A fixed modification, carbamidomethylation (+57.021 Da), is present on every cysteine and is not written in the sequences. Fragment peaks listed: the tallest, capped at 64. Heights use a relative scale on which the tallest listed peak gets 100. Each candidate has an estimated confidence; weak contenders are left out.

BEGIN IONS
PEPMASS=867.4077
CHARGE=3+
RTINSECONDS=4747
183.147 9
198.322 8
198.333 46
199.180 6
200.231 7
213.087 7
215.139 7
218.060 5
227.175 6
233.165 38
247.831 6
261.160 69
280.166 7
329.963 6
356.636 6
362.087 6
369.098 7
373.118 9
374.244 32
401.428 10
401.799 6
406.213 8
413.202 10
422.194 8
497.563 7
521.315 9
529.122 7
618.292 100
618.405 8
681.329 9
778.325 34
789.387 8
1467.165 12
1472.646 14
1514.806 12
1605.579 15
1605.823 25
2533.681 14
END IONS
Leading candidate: IFILFCGTPLSDGTNWCPDCVK
Estimated confidence: 0.60
Other possibilities: another sequence or form (0.40)
Explained peaks: {"IL-CO internal": 199.180, "PD internal": 213.087, "CG internal": 218.060, "IL internal": 227.175, "a2": 233.165, "b2": 261.160, "CPD internal": 373.118, "b3": 374.244, "y3": 406.213, "PLSD internal": 413.202, "FILF internal": 521.315, "y5": 618.292, "y6": 778.325}

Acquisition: Organism of origin: Schistosoma mansoni. Recorded for this sample: material: esophageal fragment; time: adult, 45 days after mouse infection. Digestion was done with trypsin.